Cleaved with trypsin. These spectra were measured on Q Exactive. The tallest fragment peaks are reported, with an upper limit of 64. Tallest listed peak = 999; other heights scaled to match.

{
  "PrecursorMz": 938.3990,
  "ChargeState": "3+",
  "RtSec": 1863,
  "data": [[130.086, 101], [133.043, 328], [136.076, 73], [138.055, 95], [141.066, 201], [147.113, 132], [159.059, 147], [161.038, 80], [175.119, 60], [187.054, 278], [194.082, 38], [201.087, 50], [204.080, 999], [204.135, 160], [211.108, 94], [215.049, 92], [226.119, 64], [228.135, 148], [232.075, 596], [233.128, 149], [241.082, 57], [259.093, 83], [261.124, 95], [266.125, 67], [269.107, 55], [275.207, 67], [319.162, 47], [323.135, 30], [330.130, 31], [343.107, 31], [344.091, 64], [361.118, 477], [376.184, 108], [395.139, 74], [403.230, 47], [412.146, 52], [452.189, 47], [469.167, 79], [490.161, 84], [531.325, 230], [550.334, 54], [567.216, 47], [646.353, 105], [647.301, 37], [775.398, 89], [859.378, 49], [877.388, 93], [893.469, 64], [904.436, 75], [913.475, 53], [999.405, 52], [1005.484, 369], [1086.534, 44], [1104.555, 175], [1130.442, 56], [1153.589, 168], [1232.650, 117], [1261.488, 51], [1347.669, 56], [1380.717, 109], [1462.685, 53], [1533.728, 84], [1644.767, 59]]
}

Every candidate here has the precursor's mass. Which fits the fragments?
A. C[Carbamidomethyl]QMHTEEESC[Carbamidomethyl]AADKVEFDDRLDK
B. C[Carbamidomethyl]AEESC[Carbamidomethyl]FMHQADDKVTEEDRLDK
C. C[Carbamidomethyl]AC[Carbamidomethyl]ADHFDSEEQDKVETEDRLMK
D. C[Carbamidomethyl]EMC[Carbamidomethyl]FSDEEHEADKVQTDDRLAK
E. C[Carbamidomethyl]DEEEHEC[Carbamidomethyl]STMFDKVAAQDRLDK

Option B, C[Carbamidomethyl]AEESC[Carbamidomethyl]FMHQADDKVTEEDRLDK. Matching b and y ions: 3 for A, 13 for B, 2 for C, 1 for D and 3 for E.

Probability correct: 99%
Assigned peaks: 147.113 y1, 531.325 y4, 646.353 y5, 775.398 y6, 904.436 y7, 1005.484 y8, 1104.555 y9, 1232.650 y10, 1347.669 y11, 1533.728 y13, 232.075 b2, 361.118 b3, 490.161 b4, 130.086 y1-NH3, 1086.534 y9-H2O, 1644.767 y14-NH3, 343.107 b3-H2O, 133.043 a1, 204.080 a2, 201.087 int AE, 241.082 int EE-H2O, 259.093 int EE, 266.125 int HQ, 269.107 int MH, 330.130 int AEE, 395.139 int SC[Carbamidomethyl]F, 452.189 int HQAD